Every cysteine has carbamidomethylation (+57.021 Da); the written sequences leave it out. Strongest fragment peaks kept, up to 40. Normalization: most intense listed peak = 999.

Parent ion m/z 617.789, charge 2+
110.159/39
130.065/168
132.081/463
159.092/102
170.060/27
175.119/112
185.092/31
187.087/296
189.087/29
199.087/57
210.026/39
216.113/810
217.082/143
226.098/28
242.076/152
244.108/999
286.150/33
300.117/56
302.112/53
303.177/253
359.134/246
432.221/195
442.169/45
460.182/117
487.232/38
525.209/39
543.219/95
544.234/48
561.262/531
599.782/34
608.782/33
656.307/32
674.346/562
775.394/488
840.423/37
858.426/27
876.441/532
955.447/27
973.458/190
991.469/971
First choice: GWDTTIEEQR (firm, 99%)
Modified residues: none | Molecular formula: C52H79N15O20 | Calculated monoisotopic mass: 1233.5626 Da | Bonds covered: 8 of 9
Annotated peaks: 159.09 is immonium W; 175.12 is y1; 189.09 is int. DT-CO; 216.11 is a2; 217.08 is int. DT; 226.10 is b2-H2O; 244.11 is b2; 286.15 is y2-NH3; 302.11 is int. WD; 303.18 is y2; 359.13 is b3; 432.22 is y3; 442.17 is b4-H2O; 460.18 is b4; 487.23 is y8-H2O^2; 543.22 is b5-H2O; 544.23 is y4-NH3; 561.26 is y4; 608.78 is parent-H2O^2; 656.31 is b6-H2O; 674.35 is y5; 775.39 is y6; 858.43 is y7-H2O; 876.44 is y7; 973.46 is y8-H2O; 991.47 is y8

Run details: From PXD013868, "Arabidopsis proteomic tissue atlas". The sample was prepared from Arabidopsis thaliana. The proteins had been digested by trypsin. Setup: Q Exactive HF, HCD.